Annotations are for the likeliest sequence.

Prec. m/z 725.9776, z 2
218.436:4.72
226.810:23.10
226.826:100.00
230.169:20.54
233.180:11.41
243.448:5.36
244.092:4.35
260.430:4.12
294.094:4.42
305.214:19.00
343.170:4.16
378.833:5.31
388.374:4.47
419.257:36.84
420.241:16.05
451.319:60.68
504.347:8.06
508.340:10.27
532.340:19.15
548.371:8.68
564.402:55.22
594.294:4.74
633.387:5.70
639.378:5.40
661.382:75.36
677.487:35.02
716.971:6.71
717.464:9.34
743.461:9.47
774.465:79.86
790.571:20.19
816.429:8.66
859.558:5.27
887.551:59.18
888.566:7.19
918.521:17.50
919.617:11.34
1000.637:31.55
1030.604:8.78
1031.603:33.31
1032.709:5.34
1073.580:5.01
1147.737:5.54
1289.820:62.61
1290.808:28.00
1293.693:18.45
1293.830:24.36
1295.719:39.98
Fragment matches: 305.21 tag ion; 419.26 b1; 451.32 y1; 504.35 a2; 508.34 y6-NH3++; 532.34 b2; 564.40 y2; 633.39 a3; 661.38 b3; 677.49 y3; 716.97 p-H2O++; 717.46 p-NH3++; 774.47 b4; 790.57 y4; 859.56 a5; 887.55 b5; 919.62 y5; 1000.64 b6; 1032.71 y6
Candidate: (tmtpro)-NLEIILK(tmtpro)
Chance of being right: 99%
Modified residues: a TMTpro tag on the N-terminus and a TMTpro tag on K7; Theoretical neutral mass: 1449.9416 Da; Precursor mass error: -0.7 ppm; Bond coverage: 6 of 6; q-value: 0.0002; Species: Bdellovibrio bacteriovorus; Residues whose order the peaks leave open: none

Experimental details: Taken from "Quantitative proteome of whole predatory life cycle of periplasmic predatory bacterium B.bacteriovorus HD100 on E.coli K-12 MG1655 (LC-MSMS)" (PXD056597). Source species: Bdellovibrio bacteriovorus HD100. Proteins were subjected to digestion with trypsin. These spectra were measured on Orbitrap Fusion Lumos.